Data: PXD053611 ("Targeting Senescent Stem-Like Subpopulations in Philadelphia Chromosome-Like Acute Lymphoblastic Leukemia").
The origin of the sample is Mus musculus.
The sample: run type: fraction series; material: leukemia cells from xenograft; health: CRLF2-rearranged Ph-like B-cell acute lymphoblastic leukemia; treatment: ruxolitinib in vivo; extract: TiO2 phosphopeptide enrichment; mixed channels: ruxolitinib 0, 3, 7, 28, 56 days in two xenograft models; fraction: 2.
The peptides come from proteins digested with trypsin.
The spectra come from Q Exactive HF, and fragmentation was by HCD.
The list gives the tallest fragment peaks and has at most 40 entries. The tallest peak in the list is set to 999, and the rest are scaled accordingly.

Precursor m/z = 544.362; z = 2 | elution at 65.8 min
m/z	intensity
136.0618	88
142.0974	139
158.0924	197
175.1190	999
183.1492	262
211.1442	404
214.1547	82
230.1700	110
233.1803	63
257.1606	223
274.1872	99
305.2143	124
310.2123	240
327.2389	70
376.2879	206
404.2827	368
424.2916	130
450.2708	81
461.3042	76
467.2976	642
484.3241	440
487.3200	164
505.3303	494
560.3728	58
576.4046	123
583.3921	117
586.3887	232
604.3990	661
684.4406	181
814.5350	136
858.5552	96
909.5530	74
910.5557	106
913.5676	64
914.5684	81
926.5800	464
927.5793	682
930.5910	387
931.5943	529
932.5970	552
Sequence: [+304.2071]-VTVPLVR
Confidence in the match: confident
PTMs: a TMTpro tag on the N-terminus
Elemental formula: C44[13C]7H91N11[15N]2O12
Theoretical neutral mass: 1086.7086 Da
Cleavages seen: 5 of 6
Taxon: Mus musculus
Residues whose order the peaks leave open: P4-L5
Peak labels: y1-17 = 158.0924; y1 = 175.1190; int. PL-28 = 183.1492; int. PL = 211.1442; y2-17 = 257.1606; y2 = 274.1872; intact tag = 305.2143; int. VPL = 310.2123; a1 = 376.2879; b1 = 404.2827; y4-17 = 467.2976; y4 = 484.3241; b2-18 = 487.3200; b2 = 505.3303; a3 = 576.4046; y5 = 583.3921; b3-18 = 586.3887; b3 = 604.3990; y6 = 684.4406; b5 = 814.5350